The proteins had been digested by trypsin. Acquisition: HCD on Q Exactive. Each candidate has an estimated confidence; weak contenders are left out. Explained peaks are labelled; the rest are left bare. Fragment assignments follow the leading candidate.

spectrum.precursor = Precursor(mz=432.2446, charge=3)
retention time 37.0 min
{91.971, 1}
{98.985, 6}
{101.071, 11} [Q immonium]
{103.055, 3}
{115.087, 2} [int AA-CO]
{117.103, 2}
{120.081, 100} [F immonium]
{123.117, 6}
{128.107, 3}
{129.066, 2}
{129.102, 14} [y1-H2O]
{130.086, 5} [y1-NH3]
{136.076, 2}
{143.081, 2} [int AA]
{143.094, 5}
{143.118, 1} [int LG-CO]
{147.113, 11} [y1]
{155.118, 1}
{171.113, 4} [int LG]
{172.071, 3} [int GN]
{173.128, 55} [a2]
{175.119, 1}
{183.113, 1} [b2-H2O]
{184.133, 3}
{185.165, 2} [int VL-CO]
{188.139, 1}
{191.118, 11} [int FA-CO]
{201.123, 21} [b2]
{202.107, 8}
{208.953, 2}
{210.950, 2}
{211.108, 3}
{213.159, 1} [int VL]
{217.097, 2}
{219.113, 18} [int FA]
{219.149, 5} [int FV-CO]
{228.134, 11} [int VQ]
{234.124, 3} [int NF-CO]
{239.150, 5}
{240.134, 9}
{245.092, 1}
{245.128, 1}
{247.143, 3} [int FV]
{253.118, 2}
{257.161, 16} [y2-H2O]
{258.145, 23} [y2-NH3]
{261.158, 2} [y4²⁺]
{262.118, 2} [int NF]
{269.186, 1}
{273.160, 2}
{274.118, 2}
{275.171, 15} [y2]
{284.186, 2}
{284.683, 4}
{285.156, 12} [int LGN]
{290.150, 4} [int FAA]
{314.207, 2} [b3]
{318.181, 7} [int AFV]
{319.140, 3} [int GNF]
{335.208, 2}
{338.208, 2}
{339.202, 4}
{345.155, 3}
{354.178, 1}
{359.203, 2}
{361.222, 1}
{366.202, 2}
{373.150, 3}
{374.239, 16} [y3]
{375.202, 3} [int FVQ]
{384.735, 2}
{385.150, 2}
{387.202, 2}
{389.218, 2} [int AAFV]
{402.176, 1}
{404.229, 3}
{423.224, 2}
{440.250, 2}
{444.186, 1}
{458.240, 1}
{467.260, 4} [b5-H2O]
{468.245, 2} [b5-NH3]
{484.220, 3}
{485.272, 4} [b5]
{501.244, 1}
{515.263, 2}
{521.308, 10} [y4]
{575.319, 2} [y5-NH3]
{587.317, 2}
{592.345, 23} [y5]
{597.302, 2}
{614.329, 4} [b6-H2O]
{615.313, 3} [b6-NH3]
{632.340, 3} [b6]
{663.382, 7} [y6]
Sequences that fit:
1. TVLGNFAAFVQK 99%
Calculated monoisotopic mass: 1293.7081 Da; Precursor mass error: +3.0 ppm; Cleavages seen: 9 of 11